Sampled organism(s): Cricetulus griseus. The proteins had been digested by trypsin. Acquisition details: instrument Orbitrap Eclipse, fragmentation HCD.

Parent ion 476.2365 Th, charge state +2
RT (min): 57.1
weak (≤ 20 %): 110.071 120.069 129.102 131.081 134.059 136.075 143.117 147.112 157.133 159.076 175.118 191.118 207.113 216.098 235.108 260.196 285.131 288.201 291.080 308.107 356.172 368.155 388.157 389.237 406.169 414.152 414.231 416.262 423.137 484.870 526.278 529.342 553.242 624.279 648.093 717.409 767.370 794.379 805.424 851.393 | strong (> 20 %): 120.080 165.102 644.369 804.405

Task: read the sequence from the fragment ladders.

A neutral mass of 950.458 Da follows from the precursor at m/z 476.2365 with charge 2+.

The y ladder begins at 19.018 (water plus a proton) and is read from the C-terminus:
y1 175.118: +156.100 = R
y2 288.201: +113.083 = L/I
y3 416.262: +128.061 = Q
y4 529.342: +113.080 = L/I
y5 644.369: +115.027 = D
y6 804.405: +160.036 = C(+57.02)
End of the y ladder to MH+: 147.06 = F

Reading the b ions from the N-terminus, with a proton (1.007) as the start:
b2 308.107: +307.100 = possibly C(+57.02) + F
b3 423.137: +115.030 = D

It matches FC(+57.02)DIQIR, which is 950.464 Da by calculation. The masses do not tell L from I, so that choice is not read from the ladders.

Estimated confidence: 99%
Ion assignments:
  175.118 y1
  288.201 y2
  416.262 y3
  529.342 y4
  644.369 y5
  804.405 y6
  308.107 b2
  423.137 b3
  120.080 imm F